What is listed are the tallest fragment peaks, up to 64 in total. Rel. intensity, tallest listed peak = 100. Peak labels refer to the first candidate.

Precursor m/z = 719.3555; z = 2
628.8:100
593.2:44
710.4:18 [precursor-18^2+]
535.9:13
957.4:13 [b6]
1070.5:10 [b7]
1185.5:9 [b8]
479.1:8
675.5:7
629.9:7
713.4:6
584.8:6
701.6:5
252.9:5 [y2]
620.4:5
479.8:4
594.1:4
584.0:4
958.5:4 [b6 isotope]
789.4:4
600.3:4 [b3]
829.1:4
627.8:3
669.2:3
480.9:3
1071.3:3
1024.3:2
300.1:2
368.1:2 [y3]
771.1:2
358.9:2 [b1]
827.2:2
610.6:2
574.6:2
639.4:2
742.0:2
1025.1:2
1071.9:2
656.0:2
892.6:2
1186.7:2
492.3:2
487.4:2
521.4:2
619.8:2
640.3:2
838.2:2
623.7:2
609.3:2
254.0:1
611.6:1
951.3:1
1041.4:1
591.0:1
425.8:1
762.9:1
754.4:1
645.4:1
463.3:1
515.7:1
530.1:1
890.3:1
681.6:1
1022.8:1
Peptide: [TMT6plex]-EQLDNQLDAY
Match probability: 99%
Formula: C59[13C]4H97N14[15N]O23; Monoisotopic mass: 1436.6986 Da; Matched intensity: 19%; Bond coverage: 5 of 9; From protein: Chromatin target of PRMT1 protein (CHTOP, Q9Y3Y2); Residues: 214-223; Taxon: Homo sapiens; Peptide ends: one end was not made by the enzyme

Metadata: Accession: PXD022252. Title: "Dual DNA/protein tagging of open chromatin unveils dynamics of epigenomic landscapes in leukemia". Species of origin: Homo sapiens. Recorded for this sample: material: nuclear lysate; extract: streptavidin enrichment of biotin-tagged chromatin proteins. The peptides result from digestion with trypsin. These are CID spectra acquired on LTQ Orbitrap. Fragment masses are of low resolution, good to about 0.5 m/z.